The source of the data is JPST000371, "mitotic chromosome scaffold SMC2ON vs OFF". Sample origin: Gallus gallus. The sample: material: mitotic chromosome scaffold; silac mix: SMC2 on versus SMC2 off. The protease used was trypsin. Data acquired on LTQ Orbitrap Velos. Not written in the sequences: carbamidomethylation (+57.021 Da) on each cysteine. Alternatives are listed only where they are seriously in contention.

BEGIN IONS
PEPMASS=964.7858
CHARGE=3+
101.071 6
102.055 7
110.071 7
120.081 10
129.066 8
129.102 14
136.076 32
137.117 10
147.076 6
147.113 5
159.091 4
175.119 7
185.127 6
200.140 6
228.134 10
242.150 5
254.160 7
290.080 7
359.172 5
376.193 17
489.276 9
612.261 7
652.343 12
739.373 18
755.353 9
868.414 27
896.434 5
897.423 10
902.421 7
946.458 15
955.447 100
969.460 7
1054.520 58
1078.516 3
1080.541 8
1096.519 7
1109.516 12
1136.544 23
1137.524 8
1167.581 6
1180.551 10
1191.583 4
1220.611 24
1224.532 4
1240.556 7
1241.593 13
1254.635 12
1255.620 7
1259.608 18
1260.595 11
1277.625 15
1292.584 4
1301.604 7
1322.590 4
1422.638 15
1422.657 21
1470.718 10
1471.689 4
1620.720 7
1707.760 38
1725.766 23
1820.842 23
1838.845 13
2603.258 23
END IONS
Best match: RPSPGPSTQTSYYSESLVSESYLGGSR
Conf.: strong, 90%
Modifications: none
Mass error: -7.5 ppm
Cleavages seen: 15 of 26
Protein match: Sad1 and UNC84 domain containing 2 (SUN2, A0A8V0YMK5)
Position in protein: 50-76
Measured neutral mass: 2891.336 Da
Stretches of unproven order: R1-P2, S3-S11, G24-S26
Peak labels:
y1: 175.119
y4: 376.193
y5: 489.276
y6: 652.343
y7: 739.373
y8: 868.414
y9: 955.447
y10: 1054.520
y11: 1167.581
y12: 1254.635
y14: 1470.718
b2: 254.160
b11: 1096.519
b12: 1259.608
b13: 1422.657
b14++: 755.353
b16: 1725.766
b17: 1838.845
b18++: 969.460
y4-NH3: 359.172
b11-H2O: 1078.516
b12-H2O: 1241.593
b15-H2O: 1620.720
b16-H2O: 1707.760
b17-H2O: 1820.842
int. LGG: 228.134
immonium Q: 101.071
immonium E: 102.055
immonium Y: 136.076